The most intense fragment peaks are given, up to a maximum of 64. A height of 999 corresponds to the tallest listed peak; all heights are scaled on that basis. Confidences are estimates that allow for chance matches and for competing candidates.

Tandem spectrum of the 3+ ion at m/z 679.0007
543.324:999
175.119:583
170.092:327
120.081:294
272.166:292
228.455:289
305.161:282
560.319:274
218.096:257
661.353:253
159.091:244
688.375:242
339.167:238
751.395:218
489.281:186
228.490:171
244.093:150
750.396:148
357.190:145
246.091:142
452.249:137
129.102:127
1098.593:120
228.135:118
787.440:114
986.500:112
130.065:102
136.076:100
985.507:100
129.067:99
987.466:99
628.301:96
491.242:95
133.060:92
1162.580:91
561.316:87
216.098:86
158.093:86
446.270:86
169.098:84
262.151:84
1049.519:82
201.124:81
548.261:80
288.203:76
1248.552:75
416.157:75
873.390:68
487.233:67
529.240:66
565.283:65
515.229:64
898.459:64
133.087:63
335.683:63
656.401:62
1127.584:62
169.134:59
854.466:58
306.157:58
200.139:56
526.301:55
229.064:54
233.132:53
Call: NMVDYHLIM(+15.99)DMIPAISR
P(correct): 90%
Competing matches: NMVDYHLIMDM(+15.99)IPAISR, probability 10%
The site of the modification is ambiguous.
Modifications: oxidation on M9
Calculated mass: 2033.9737 Da
Precursor error: +3.2 ppm
Share of listed intensity explained: 38%
Bond coverage: 9 of 16
Source protein: RNA cytidine acetyltransferase (NAT10, Q9H0A0)
Residues whose order the peaks leave open: N1-M2, V3-L7, M9-D10, A14-I15
What each peak is (first sequence): y1 +R (175.119) | y2 +S (262.151) | y4 +AI (446.270) | y5 +P (543.324) | y5²⁺ (272.166) | y6 +I (656.401) | y7 +M (787.440) | y9 +M(+15.99)D (1049.519) | y10 +I (1162.580) | b2 +NM (246.091) | b7 (873.390) | b10 +IM(+15.99)D (1248.552) | y1-NH3 (158.093) | y5-NH3 (526.301) | y9-CH4SO (985.507) | y10-CH4SO (1098.593) | b2-NH3 (229.064) | a2 (218.096) | DYH internal (416.157) | DYHL internal (529.240) | imm. Y (136.076)

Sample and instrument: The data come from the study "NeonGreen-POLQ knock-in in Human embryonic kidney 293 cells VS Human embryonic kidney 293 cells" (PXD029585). The sample under study is from Homo sapiens. Conditions of this sample: strain: HEK-293T; material: nuclear extract; extract: mNeonGreen-Trap immunoprecipitation. Protein digestion was performed with trypsin. Spectra were acquired by HCD fragmentation; the instrument was Orbitrap Exploris 480.